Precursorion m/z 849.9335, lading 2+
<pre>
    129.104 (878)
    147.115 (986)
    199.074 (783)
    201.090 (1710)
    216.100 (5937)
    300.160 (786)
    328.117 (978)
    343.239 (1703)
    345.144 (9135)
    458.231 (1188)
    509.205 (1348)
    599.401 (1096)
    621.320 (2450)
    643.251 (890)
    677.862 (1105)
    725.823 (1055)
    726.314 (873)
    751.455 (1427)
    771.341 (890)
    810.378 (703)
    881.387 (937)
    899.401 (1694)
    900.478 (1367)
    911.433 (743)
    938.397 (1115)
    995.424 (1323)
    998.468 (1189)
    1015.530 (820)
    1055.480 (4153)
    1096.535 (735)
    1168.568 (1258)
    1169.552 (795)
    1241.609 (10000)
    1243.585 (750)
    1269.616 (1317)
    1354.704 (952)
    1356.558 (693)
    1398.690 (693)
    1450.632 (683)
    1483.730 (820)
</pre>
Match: SQELPEDWDKQPVK (very strong, 99%)
Modified residues: none | Molecular formula: C75H115N19O26 | Calculated mass: 1697.8261 Da | Precursor error: +15.5 ppm | Matched intensity: 43% | Backbone bonds with an ion: 7 of 13 | Source protein: Protein disulfide-isomerase (P4HB, P07237) | Residues: 357-370 | Measured neutral mass: 1697.852 Da | Specificity: one end was not made by the enzyme
Labelled peaks:
ion	m/z
y1	147.12
y3	343.24
y5	599.40
y8	1015.53
y10++	621.32
y11	1354.70
y11++	677.86
b2	216.10
b3	345.14
b4	458.23
y1-H2O	129.10
b2-NH3	199.07
b3-NH3	328.12
PEDWDK internal	771.34

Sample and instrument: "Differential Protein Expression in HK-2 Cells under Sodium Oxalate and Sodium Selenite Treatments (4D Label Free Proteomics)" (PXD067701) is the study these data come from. Sample source (organism): Homo sapiens. Conditions of this sample: strain: HK-2; material: cells; treatment: sodium oxalate. Proteins were subjected to digestion with trypsin. MS2 spectra: HCD, acquired on Q Exactive.